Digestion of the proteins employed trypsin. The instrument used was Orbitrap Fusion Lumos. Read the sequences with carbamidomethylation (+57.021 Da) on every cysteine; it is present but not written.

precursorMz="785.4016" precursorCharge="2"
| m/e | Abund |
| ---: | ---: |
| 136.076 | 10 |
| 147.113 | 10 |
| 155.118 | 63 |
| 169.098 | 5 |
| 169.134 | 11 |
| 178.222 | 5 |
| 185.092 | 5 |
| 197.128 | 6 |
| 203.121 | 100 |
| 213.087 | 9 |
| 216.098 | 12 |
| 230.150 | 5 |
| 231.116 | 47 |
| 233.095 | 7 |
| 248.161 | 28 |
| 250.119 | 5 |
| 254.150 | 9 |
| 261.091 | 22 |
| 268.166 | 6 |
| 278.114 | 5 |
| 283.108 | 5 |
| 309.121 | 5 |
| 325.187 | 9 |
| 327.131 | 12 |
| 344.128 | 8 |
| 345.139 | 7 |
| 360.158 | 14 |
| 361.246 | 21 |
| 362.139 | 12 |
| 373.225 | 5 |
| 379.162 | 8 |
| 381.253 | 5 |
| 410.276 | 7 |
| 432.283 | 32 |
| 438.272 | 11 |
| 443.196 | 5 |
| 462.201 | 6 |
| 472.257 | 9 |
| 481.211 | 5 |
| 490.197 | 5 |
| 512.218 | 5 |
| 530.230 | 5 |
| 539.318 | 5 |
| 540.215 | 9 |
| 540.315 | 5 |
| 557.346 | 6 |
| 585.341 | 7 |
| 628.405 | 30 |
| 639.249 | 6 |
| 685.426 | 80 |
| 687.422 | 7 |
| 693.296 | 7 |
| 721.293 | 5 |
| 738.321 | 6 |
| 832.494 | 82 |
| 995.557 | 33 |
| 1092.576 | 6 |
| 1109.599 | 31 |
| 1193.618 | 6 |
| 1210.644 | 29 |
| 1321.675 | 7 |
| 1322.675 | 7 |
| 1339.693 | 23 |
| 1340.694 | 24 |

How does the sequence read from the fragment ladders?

The precursor ion (m/z 785.4016, charge 2+) has a neutral mass of 1568.789 Da.

Reading from the C-terminal end, the y series starts at water plus a proton (19.018):
y1 147.113: +128.095 = K
y2 248.161: +101.048 = T
y3 361.246: +113.085 = L/I
y4 432.283: +71.037 = A
y6 628.405: +196.122 = a gap consistent with P + V
y7 685.426: +57.021 = G
y8 832.494: +147.068 = F
y9 995.557: +163.063 = Y
y10 1109.599: +114.042 = N
y11 1210.644: +101.045 = T
y12 1339.693: +129.049 = E
Spacing between the final y ion and MH+: 230.10 = a gap consistent with E + T, or M + V

b series read N-terminus first; origin at a proton (1.007):
b2 231.116: +230.109 = a gap consistent with E + T, or M + V
b3 360.158: +129.042 = E
b 738.321: +378.163 = an unresolved gap

The steps fix [230.109 Da]ETNYFG[196.122 Da]ALTK, where a mass stands for residues that they leave open. Mass does not tell L from I, so L stands for either.

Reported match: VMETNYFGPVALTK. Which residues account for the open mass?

- VM: calculated 230.109, observed 230.109
- PV: calculated 196.121, observed 196.122
The peptide's calculated mass is 1568.791 Da.

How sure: near certain
Peak annotations: 136.076: Imm-Y, 147.113: y1, 169.134: PV-CO internal, 197.128: PV internal, 203.121: a2, 216.098: TN internal, 230.150: y2-H2O, 231.116: b2, 233.095: ME-CO internal, 248.161: y2, 250.119: NY-CO internal, 254.150: GPV internal, 261.091: ME internal, 268.166: PVA internal, 278.114: NY internal, 325.187: GPVA internal, 327.131: ETN-H2O internal, 344.128: MET-H2O internal, 345.139: ETN internal, 360.158: b3, 361.246: y3, 362.139: MET internal, 379.162: TNY internal, 381.253: PVAL internal, 432.283: y4, 443.196: b4-H2O, 628.405: y6, 685.426: y7, 721.293: b6-NH3, 738.321: b6, 832.494: y8, 995.557: y9, 1092.576: y10-NH3, 1109.599: y10, 1193.618: y11-NH3, 1210.644: y11, 1321.675: y12-H2O, 1322.675: y12-NH3, 1339.693: y12, 1340.694: y12 isotope